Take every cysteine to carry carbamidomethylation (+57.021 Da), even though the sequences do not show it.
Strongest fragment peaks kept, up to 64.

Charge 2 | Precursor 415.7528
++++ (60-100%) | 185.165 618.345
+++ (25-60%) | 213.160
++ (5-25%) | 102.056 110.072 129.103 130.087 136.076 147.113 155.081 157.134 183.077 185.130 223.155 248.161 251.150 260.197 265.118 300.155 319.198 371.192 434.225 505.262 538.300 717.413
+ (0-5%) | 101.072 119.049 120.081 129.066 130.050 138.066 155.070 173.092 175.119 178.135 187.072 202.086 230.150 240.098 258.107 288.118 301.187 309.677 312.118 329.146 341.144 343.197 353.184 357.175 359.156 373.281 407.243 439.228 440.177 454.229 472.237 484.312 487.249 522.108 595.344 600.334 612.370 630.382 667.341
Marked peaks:
mz,ion
147.113,y1
248.161,y2
319.198,y3
434.225,y4
505.262,y5
618.345,y6
309.677,y6++
717.413,y7
213.160,b2
129.103,y1-H2O
130.087,y1-NH3
230.150,y2-H2O
301.187,y3-H2O
487.249,y5-H2O
600.334,y6-H2O
185.165,a2
407.243,prec-NH3++
155.081,internal AT-H2O
157.134,internal IA-CO
173.092,internal AT
185.130,internal IA
187.072,internal AD
258.107,internal ADA
288.118,internal DAT
300.155,internal IAD
359.156,internal ADAT
371.192,internal IADA
Likeliest peptide: IVIADATK
ID confidence: 99%
Calculated mass: 829.4909 Da | Mass error: +0.2 ppm | Explained intensity: 69% | Bond coverage: 7 of 7 | Measured neutral mass: 829.491 Da

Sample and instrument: Digest: trypsin. Note that the data were acquired on Q Exactive HF with HCD fragmentation.